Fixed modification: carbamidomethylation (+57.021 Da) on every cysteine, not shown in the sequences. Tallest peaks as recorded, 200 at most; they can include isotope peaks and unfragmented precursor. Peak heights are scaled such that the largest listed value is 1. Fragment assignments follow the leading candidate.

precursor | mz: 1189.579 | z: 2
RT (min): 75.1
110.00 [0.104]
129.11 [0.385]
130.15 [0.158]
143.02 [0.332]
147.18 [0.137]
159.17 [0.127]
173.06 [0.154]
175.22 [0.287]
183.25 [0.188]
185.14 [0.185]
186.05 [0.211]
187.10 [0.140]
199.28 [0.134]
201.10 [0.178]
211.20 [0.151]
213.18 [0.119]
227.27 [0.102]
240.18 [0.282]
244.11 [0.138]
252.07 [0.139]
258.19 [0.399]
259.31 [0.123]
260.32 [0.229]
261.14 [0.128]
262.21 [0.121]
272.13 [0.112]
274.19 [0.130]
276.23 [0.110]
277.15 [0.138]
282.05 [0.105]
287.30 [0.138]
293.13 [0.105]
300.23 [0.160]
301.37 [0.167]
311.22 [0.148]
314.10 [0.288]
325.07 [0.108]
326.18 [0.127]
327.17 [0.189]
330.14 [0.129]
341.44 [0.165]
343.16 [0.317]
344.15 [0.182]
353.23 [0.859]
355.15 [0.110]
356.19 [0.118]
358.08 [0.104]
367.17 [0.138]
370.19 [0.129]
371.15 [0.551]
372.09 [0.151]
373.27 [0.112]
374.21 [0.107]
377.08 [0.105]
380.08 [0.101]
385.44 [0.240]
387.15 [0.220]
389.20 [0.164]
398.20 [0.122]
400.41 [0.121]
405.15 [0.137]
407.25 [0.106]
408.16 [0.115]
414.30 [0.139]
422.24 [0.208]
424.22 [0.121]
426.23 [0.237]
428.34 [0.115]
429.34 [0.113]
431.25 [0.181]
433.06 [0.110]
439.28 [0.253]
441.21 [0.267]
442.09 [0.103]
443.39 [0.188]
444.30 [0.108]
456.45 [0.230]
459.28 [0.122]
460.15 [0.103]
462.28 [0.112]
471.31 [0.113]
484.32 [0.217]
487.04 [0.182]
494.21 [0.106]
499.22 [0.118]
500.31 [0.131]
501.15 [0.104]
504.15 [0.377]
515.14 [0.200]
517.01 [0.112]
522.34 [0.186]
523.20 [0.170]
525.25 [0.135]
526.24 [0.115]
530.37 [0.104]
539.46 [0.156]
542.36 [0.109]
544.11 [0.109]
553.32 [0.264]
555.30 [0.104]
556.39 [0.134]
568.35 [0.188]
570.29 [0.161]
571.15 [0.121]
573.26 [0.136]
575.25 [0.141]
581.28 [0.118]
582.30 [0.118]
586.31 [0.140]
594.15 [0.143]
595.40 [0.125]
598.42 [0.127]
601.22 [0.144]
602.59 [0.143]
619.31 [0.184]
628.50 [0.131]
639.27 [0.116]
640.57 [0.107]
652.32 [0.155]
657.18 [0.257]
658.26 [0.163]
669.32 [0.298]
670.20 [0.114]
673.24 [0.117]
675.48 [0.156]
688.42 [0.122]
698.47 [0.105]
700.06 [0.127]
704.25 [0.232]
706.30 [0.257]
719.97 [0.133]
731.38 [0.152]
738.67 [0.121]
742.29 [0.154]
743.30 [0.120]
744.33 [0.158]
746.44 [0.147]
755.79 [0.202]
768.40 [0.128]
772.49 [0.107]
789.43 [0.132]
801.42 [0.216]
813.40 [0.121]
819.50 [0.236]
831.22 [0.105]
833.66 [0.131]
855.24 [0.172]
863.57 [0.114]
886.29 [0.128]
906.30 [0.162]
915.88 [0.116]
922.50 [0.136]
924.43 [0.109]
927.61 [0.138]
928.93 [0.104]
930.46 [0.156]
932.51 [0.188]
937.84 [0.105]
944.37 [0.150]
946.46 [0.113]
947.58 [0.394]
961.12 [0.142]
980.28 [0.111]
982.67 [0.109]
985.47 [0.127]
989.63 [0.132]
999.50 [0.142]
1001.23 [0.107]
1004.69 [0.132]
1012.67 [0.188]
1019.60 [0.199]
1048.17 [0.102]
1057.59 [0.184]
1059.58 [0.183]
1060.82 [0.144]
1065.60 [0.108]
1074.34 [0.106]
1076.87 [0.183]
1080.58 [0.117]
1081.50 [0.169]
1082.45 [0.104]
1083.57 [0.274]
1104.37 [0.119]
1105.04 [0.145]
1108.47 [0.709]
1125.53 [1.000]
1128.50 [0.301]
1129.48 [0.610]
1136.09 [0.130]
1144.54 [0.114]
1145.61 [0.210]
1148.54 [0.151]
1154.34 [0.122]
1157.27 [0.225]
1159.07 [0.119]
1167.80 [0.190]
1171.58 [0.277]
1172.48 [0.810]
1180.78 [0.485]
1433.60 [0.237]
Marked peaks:
m/z 129.11: y1-H2O
m/z 143.02: a2
m/z 147.18: y1
m/z 240.18: b3-H2O
m/z 258.19: b3
m/z 260.32: y2
m/z 343.16: a4
m/z 353.23: b4-H2O
m/z 371.15: b4
m/z 372.09: b4 13C
m/z 389.20: y3
m/z 484.32: b5
m/z 504.15: y4
m/z 570.29: a6
m/z 581.28: b6-NH3
m/z 598.42: b6
m/z 619.31: y5
m/z 652.32: b7-NH3
m/z 669.32: b7
m/z 670.20: b7 13C
m/z 706.30: y6
m/z 819.50: y7
m/z 947.58: y8
m/z 1171.58: b11
m/z 1180.78: prec-H2O^2
m/z 1433.60: y12
Suggested sequence: AVSLINAM[Oxidation]EPEMEKLSDDELK (prob. 98%)
Chemical formula: C100H168N24O38S2 | Calculated monoisotopic mass: 2377.1393 Da | Intensity explained: 21% | Order taken from the database: A1-S3, M8-E9, P10-E11, M12-E13

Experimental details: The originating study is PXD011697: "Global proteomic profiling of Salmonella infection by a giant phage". Species of origin: Salmonella phage SPN3US. Experimental condition: material: cells; medium: M9CA medium with glucose. The enzyme used for digestion was trypsin. Mass spectrometer: Orbitrap Fusion Lumos. Fragment tolerance: 0.5 m/z.